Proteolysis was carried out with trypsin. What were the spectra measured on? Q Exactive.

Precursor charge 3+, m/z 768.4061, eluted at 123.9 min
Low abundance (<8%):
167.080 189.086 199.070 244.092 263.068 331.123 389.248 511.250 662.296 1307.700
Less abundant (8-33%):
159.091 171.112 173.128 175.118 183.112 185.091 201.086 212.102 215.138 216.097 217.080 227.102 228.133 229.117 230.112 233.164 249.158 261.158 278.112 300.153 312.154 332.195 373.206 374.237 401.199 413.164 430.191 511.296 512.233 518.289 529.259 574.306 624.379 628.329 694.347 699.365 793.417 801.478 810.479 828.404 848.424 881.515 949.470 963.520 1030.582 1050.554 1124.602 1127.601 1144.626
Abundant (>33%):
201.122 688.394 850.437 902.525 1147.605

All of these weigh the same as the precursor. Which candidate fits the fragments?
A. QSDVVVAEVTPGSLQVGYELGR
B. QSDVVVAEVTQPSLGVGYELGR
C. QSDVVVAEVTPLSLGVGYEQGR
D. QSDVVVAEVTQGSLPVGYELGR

Option B, QSDVVVAEVTQPSLGVGYELGR. b and y ions that find a matching peak: 10 for A, 15 for B, 8 for C and 12 for D.

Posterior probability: 90%
Peak labels:
175.118  y1
694.347  y6
793.417  y7
850.437  y8
963.520  y9
1050.554  y10
1147.605  y11
574.306  y11 2+
216.097  b2
331.123  b3
430.191  b4
529.259  b5
628.329  b6
699.365  b7
828.404  b8
199.070  b2-NH3
413.164  b4-NH3
511.250  b5-H2O
512.233  b5-NH3
300.153  VAE internal
401.199  SDVV internal
Probable second peptide in the scan: VEDM(+15.99)AELTC(+57.02)LNEASVLHNLK [z=3] - b2 229.117, y3 374.237, y4 511.296, y5 624.379, y7 810.479, y8 881.515, y10 1124.602